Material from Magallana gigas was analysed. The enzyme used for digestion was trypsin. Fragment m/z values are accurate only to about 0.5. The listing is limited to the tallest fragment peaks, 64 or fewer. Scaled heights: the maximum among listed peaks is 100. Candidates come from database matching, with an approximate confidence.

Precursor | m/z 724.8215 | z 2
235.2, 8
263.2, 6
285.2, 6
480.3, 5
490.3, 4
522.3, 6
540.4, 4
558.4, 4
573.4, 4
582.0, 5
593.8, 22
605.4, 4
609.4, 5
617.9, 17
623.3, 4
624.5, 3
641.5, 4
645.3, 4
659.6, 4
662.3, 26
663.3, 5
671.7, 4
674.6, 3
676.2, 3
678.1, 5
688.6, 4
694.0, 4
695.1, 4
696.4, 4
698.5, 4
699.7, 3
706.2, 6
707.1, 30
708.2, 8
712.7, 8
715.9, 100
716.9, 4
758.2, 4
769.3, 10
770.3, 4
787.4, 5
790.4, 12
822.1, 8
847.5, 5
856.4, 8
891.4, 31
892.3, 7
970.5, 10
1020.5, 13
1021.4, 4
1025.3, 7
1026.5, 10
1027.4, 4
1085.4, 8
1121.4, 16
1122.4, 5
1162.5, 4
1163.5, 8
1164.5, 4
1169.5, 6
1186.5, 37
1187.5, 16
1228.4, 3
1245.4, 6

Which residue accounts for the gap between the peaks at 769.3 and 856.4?
That is a gap of 87.1, so it matches serine (S) (residue mass 87.0).

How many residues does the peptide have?
Residue count: 12.

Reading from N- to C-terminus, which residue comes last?
Lysine, written K.

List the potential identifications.
YVTDNSC[+57.0215]EYLGK
Conf.: near certain, 99%
Not ruled out: none

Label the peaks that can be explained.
{"y(4)": 480.3, "y(6)": 769.3, "y(7)": 856.4, "y(8)": 970.5, "y(9)": 1085.4, "y(10)": 1186.5, "y(10)++": 593.8, "b(2)": 263.2, "b(10)": 1245.4, "y(10)-NH3": 1169.5, "b(6)-H2O": 662.3, "b(10)-NH3": 1228.4, "a(2)": 235.2, "prec-H2O++": 715.9, "y(6) M+1": 770.3, "y(10) M+1": 1187.5}